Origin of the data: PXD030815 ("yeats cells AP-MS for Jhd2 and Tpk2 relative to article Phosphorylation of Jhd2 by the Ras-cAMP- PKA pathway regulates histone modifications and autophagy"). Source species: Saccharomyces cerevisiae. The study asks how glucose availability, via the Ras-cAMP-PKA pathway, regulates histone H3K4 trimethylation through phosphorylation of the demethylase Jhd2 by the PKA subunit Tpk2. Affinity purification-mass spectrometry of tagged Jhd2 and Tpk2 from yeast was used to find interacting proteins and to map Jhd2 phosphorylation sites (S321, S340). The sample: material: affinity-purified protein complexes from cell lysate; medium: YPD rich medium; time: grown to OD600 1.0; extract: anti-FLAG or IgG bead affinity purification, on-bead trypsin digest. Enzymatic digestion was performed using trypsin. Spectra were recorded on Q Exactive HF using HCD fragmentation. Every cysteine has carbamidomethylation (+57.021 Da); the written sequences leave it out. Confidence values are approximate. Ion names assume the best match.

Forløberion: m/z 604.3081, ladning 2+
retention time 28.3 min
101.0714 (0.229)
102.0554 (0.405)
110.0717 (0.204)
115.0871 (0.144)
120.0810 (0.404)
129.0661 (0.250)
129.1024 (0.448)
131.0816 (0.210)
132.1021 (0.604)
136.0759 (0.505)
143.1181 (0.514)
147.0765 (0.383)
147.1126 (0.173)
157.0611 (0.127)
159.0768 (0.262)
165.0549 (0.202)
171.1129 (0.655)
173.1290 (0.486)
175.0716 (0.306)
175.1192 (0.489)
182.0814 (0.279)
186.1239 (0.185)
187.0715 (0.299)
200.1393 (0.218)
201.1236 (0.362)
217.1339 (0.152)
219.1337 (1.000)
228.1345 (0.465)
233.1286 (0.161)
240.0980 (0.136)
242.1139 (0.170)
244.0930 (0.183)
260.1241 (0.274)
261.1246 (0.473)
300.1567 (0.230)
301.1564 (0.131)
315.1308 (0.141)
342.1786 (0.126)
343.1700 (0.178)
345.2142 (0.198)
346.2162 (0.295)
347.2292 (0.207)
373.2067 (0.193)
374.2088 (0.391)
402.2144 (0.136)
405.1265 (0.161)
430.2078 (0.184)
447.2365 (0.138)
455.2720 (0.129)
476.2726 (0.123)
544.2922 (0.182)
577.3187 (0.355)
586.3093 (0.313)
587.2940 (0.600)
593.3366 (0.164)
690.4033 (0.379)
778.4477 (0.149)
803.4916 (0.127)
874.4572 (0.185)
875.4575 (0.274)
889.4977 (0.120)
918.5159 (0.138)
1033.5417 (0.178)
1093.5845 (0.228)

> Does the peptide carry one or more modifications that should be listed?
None.

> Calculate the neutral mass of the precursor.
A neutral mass of 1206.602 Da follows from (m/z − 1.00728) × 2.

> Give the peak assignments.
147.1126 = y1; 347.2292 = y3; 476.2726 = y4; 577.3187 = y5; 690.4033 = y6; 803.4916 = y7; 918.5159 = y8; 1033.5417 = y9; 175.0716 = b2; 405.1265 = b4; 129.1024 = y1-18; 157.0611 = b2-18; 147.0765 = a2; 102.0554 = immonium E

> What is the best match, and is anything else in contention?
SSDDLLTESLK
Posterior probability: 99%